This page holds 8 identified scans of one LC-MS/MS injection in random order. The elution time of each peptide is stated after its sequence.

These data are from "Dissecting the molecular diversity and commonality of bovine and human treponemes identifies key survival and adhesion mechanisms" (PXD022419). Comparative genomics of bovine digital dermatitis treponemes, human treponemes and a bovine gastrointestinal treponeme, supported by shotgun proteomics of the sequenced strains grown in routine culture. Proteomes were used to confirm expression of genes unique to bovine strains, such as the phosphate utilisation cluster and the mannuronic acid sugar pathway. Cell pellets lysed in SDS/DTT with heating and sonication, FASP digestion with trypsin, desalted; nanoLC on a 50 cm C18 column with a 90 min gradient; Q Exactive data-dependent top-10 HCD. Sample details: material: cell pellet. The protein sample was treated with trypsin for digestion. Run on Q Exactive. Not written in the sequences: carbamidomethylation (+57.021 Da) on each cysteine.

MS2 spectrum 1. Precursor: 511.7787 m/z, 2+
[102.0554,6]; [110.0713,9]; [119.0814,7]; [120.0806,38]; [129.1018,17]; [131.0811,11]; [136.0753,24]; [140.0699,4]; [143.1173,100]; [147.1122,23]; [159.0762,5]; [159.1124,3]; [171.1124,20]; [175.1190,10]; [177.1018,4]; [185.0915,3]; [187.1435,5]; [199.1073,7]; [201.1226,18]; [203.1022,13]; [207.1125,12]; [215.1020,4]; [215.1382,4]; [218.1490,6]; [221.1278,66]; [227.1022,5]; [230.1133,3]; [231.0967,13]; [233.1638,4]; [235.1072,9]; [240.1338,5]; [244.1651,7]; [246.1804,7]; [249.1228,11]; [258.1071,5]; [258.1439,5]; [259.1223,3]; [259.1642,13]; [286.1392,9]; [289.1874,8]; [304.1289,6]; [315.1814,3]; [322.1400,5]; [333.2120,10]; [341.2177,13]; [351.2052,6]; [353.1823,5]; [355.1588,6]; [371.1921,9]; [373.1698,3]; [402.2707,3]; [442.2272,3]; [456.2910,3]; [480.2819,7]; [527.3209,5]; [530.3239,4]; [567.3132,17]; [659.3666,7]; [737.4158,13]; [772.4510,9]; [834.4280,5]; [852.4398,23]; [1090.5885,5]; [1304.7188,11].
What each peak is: 147.1122 y(1), 246.1804 y(2), 333.2120 y(3), 480.2819 y(4), 567.3132 y(5), 737.4158 y(7), 852.4398 y(8), 171.1124 b(2), 286.1392 b(3), 129.1018 y(1)-H2O, 834.4280 y(8)-H2O, 143.1173 a(2), 258.1439 a(3), 304.1289 internal SFS-H2O, 322.1400 internal SFS, 373.1698 internal DGIS, 120.0806 immonium F
Likeliest peptide: AVDGISFSVK
Estimated probability: 99%
Probably mixed in: TFIEQLAAK/2 at m/z 510.79, with 218.1490 y(2), 249.1228 b(2), 289.1874 y(3), 402.2707 y(4), 530.3239 y(5), 659.3666 y(6), 772.4510 y(7)
Eluted at 50.4 min

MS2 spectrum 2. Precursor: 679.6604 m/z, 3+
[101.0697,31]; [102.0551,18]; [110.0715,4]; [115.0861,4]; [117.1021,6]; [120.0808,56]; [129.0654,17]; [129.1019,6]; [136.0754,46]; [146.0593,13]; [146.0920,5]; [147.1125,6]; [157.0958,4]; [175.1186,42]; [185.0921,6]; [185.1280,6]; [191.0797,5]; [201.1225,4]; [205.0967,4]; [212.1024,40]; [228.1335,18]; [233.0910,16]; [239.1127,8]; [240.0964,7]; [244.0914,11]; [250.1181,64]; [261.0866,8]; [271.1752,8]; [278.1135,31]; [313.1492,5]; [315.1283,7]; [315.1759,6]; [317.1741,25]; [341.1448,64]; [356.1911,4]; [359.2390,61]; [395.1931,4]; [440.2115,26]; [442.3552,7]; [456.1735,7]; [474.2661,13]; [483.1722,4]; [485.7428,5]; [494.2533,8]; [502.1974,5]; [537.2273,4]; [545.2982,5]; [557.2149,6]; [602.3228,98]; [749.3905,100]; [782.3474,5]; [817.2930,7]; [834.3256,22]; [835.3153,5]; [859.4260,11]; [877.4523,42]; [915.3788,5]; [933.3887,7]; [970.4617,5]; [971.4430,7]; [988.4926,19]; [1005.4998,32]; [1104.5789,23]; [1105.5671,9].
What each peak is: 175.1186 y(1), 359.2390 y(3), 474.2661 y(4), 545.2982 y(5), 602.3228 y(6), 749.3905 y(7), 877.4523 y(8), 1005.4998 y(9), 1104.5789 y(10), 278.1135 b(2), 834.3256 b(7), 933.3887 b(8), 271.1752 y(2)-NH3, 988.4926 y(9)-NH3, 494.2533 y(9)-H2O^2+, 261.0866 b(2)-NH3, 817.2930 b(7)-NH3, 915.3788 b(8)-H2O, 250.1181 a(2), 129.0654 internal GA, 185.1280 internal AL, 205.0967 internal FG, 212.1024 internal PN, 228.1335 internal VQ, 244.0914 internal NE, 315.1283 internal GADA, 341.1448 internal PNE, 356.1911 internal VQQ, 440.2115 internal PNEV, 456.1735 internal DPNE, 101.0697 immonium Q, 102.0551 immonium E, 120.0808 immonium F, 136.0754 immonium Y
Likeliest peptide: NYTDPNEVVQQFGADALR
Estimated probability: 99%
Eluted at 66.3 min

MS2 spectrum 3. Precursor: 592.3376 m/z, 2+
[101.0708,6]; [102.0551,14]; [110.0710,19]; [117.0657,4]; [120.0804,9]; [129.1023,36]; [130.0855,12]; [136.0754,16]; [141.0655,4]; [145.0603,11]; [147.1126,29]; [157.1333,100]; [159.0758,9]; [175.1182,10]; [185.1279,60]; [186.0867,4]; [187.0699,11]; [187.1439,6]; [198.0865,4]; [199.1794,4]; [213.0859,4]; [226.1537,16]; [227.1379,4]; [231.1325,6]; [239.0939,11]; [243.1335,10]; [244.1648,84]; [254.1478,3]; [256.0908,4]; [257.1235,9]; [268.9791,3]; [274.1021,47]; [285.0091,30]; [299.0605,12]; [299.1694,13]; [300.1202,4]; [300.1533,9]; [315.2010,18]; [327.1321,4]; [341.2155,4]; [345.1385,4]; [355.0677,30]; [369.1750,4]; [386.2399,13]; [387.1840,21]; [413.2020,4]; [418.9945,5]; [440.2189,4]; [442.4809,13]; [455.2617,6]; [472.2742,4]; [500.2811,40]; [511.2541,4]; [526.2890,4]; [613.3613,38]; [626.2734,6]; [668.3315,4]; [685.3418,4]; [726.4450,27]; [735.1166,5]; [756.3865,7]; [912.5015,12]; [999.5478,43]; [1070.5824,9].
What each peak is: 147.1126 y(1), 244.1648 y(2), 315.2010 y(3), 386.2399 y(4), 500.2811 y(5), 613.3613 y(6), 726.4450 y(7), 912.5015 y(9), 999.5478 y(10), 1070.5824 y(11), 185.1279 b(2), 129.1023 y(1)-H2O, 130.0855 y(1)-NH3, 226.1537 y(2)-H2O, 227.1379 y(2)-NH3, 254.1478 b(3)-H2O, 440.2189 b(5)-H2O, 157.1333 a(2), 117.0657 internal SG-CO, 141.0655 internal AS-H2O, 145.0603 internal SG, 159.0758 internal AS, 186.0867 internal NA, 187.0699 internal GE, 243.1335 internal EL, 256.0908 internal SGE-H2O, 257.1235 internal NAA, 274.1021 internal SGE, 299.1694 internal INA, 300.1533 internal GEL, 341.2155 internal LIN, 345.1385 internal ASGE, 387.1840 internal SGEL, 102.0551 immonium E
Likeliest peptide: LASGELINAAPK
Estimated probability: 99%
Eluted at 42.3 min

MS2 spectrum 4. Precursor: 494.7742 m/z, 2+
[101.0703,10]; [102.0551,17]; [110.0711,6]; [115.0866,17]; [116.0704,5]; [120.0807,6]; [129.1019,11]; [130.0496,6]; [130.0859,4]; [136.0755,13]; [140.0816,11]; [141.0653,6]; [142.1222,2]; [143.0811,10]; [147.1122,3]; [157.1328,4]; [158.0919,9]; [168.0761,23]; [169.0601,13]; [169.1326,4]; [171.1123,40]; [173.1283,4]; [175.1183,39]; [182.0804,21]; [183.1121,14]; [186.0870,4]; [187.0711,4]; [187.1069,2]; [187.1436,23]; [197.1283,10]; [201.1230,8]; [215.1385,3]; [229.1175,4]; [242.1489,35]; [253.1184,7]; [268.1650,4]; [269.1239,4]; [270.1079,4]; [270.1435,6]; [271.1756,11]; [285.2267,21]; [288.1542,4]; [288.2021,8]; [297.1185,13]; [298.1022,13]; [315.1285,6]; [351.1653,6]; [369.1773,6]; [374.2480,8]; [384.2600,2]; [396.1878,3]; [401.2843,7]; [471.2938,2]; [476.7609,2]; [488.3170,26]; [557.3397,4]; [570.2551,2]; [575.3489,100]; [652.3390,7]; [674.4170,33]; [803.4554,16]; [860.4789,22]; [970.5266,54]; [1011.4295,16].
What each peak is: 175.1183 y(1), 288.2021 y(2), 401.2843 y(3), 488.3170 y(4), 575.3489 y(5), 674.4170 y(6), 803.4554 y(7), 860.4789 y(8), 186.0870 b(2), 315.1285 b(3), 271.1756 y(2)-NH3, 384.2600 y(3)-NH3, 471.2938 y(4)-NH3, 557.3397 y(5)-H2O, 168.0761 b(2)-H2O, 169.0601 b(2)-NH3, 297.1185 b(3)-H2O, 298.1022 b(3)-NH3, 396.1878 b(4)-H2O, 570.2551 b(6)-H2O, 101.0703 a(1), 158.0919 a(2), 173.1283 internal SL-CO, 183.1121 internal SL-H2O, 187.0711 internal GE, 187.1069 internal VS, 201.1230 internal SL, 229.1175 internal EV, 270.1435 internal SSL-H2O, 288.1542 internal SSL, 102.0551 immonium E
Likeliest peptide: QGEVSSLIR
Estimated probability: 99%
Eluted at 39.6 min

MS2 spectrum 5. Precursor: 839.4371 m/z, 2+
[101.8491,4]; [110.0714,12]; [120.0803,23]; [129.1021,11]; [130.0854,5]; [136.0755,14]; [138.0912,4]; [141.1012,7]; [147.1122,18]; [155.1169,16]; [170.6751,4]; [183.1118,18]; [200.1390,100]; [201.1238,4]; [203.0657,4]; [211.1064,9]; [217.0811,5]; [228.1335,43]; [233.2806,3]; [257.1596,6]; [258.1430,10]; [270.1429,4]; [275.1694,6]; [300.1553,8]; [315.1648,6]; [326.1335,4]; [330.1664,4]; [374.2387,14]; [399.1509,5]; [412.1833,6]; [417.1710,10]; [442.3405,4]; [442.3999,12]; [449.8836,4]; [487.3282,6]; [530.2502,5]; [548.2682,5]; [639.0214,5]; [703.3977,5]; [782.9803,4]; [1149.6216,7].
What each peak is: 147.1122 y(1), 275.1694 y(2), 374.2387 y(3), 487.3282 y(4), 703.3977 y(6), 1149.6216 y(10), 228.1335 b(2), 315.1648 b(3), 129.1021 y(1)-H2O, 130.0854 y(1)-NH3, 257.1596 y(2)-H2O, 258.1430 y(2)-NH3, 211.1064 b(2)-NH3, 412.1833 b(4)-H2O, 200.1390 a(2), 183.1118 internal LS-H2O, 201.1238 internal LS, 203.0657 internal SD, 217.0811 internal SE, 300.1553 internal DIA, 330.1664 internal SEI, 120.0803 immonium F
Likeliest peptide: NLSDVDIAFSEIVQK
Estimated probability: 99%
Eluted at 71.2 min

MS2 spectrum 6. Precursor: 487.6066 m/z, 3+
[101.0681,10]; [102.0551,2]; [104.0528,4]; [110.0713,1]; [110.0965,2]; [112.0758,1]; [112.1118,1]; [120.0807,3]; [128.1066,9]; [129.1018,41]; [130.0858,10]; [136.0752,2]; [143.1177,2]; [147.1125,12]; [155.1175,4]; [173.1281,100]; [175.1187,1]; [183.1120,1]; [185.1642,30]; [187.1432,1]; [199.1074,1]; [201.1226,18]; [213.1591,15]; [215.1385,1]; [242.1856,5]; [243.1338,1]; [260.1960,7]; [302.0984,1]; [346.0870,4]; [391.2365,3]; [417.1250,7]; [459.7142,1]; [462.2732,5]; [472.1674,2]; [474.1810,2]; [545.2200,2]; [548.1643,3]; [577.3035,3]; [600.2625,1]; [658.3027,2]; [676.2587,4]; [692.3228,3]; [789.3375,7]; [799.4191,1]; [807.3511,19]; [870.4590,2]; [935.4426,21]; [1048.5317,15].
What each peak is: 147.1125 y(1), 260.1960 y(2), 391.2365 y(3), 462.2732 y(4), 577.3035 y(5), 692.3228 y(6), 807.3511 y(7), 935.4426 y(8), 1048.5317 y(9), 201.1226 b(2), 129.1018 y(1)-H2O, 130.0858 y(1)-NH3, 242.1856 y(2)-H2O, 789.3375 y(7)-H2O, 459.7142 y(8)-NH3^2+, 183.1120 b(2)-H2O, 173.1281 a(2), 185.1642 internal VL-CO, 213.1591 internal VL, 302.0984 internal DDA, 346.0870 internal DDD, 417.1250 internal DDDA, 474.1810 internal KDDD, 104.0528 immonium M
Likeliest peptide: TVLVLKDDDAMLK
Estimated probability: 99%
Eluted at 49.5 min

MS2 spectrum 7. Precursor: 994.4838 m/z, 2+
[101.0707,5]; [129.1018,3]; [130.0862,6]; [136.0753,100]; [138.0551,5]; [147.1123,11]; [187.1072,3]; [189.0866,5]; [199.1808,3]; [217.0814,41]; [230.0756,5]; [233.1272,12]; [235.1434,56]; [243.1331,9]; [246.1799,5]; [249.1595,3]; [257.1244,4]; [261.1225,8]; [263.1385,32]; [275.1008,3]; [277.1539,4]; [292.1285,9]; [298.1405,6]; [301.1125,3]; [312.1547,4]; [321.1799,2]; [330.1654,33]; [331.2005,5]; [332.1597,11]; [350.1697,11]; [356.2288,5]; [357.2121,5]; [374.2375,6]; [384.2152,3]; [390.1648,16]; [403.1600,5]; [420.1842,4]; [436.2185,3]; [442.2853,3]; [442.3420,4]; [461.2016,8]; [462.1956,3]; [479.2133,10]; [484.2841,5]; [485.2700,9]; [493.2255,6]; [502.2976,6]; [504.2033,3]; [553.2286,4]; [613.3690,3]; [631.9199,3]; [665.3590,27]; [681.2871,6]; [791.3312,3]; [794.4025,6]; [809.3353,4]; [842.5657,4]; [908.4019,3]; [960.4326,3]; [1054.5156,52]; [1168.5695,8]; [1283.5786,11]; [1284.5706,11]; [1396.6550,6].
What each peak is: 147.1123 y(1), 246.1799 y(2), 374.2375 y(3), 502.2976 y(4), 665.3590 y(5), 794.4025 y(6), 1054.5156 y(8), 1168.5695 y(9), 1283.5786 y(10), 1396.6550 y(11), 263.1385 b(2), 350.1697 b(3), 479.2133 b(4), 129.1018 y(1)-H2O, 130.0862 y(1)-NH3, 356.2288 y(3)-H2O, 357.2121 y(3)-NH3, 484.2841 y(4)-H2O, 485.2700 y(4)-NH3, 332.1597 b(3)-H2O, 461.2016 b(4)-H2O, 235.1434 a(2), 187.1072 internal VS, 189.0866 internal SE-CO, 217.0814 internal SE, 230.0756 internal DN, 233.1272 internal PY-CO, 243.1331 internal EL, 257.1244 internal QQ, 261.1225 internal PY, 292.1285 internal YQ, 312.1547 internal SEL-H2O, 330.1654 internal SEL, 390.1648 internal PYE, 420.1842 internal YQQ, 504.2033 internal NPYE, 553.2286 internal PYEY, 681.2871 internal PYEYQ, 101.0707 immonium Q, 136.0753 immonium Y
Likeliest peptide: YVSELIDNPYEYQQVK
Estimated probability: 99%
Eluted at 57.5 min

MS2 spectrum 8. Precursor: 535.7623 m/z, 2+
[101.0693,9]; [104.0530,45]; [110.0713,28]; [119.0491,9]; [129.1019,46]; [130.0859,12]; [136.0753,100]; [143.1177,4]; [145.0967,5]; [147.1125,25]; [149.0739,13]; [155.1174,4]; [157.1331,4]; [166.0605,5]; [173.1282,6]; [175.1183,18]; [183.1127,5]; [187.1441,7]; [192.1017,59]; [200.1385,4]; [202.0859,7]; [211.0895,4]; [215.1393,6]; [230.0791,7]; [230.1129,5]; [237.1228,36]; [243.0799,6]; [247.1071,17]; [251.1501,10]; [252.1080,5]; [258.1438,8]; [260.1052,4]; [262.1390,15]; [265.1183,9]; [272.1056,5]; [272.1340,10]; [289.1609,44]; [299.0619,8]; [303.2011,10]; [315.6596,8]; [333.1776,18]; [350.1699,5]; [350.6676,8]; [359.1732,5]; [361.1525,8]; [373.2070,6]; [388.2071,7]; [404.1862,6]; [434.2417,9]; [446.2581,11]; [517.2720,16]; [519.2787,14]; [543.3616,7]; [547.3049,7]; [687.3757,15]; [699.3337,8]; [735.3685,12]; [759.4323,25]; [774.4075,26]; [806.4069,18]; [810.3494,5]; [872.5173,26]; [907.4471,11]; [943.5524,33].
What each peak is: 147.1125 y(1), 262.1390 y(2), 333.1776 y(3), 446.2581 y(4), 547.3049 y(5), 735.3685 y(7), 806.4069 y(8), 907.4471 y(9), 265.1183 b(2), 129.1019 y(1)-H2O, 130.0859 y(1)-NH3, 247.1071 b(2)-H2O, 237.1228 a(2), 230.1129 internal TAG, 260.1052 internal AGM, 361.1525 internal TAGM, 104.0530 immonium M, 136.0753 immonium Y
Likeliest peptide: YTAGMTLADK
Estimated probability: 99%
Probably mixed in: LHHNQSLSGLLDNR/3 at m/z 535.28, with 175.1183 y(1), 251.1501 b(2), 289.1609 y(2), 388.2071 b(3), 404.1862 y(3), 517.2720 y(4), 687.3757 y(6), 774.4075 y(7)
Eluted at 37.5 min